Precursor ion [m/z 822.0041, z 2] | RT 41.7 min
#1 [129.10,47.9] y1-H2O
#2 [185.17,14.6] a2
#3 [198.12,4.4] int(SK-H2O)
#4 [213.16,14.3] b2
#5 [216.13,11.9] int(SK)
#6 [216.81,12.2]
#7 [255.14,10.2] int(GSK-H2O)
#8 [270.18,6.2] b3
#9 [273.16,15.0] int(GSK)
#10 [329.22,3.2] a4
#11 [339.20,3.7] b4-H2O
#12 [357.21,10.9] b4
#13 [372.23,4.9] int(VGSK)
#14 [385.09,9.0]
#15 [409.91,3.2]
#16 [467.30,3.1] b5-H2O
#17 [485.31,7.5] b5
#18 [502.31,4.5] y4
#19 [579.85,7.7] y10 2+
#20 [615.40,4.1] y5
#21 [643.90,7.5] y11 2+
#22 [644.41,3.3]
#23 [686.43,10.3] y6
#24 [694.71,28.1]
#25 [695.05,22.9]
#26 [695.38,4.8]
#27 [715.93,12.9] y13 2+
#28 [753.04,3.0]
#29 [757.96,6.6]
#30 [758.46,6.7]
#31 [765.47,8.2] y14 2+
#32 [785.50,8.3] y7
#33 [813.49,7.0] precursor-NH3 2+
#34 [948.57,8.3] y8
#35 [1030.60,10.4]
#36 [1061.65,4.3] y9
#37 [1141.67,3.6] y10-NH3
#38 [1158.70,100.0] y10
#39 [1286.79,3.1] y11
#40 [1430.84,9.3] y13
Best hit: IVGSKPLYVALAQRK
Probability: 0.99
Alternatives: n/a
Monoisotopic mass: 1641.9930 Da; Precursor error: +0.4 ppm; Share of listed intensity explained: 76%; Source protein: Polyadenylate-binding protein (Pabpc4, Q6PHQ9); Location: 357-371; Taxon: Mus musculus; Precursor neutral mass: 1641.994 Da

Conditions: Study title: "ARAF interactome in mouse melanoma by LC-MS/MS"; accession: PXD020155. Species of origin: Mus musculus. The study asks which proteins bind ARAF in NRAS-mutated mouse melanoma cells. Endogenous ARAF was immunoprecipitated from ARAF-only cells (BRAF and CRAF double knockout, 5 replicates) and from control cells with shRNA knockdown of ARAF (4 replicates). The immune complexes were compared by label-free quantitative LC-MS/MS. The sample: strain: NRAS-mutated mouse melanoma cells; material: cultured melanoma cells; medium: HAM F-12 with 10% fetal bovine serum; extract: anti-ARAF immunoprecipitation, on-bead tryptic digest. Digest: trypsin. Mass spectrometer Q Exactive HF-X, fragmentation HCD.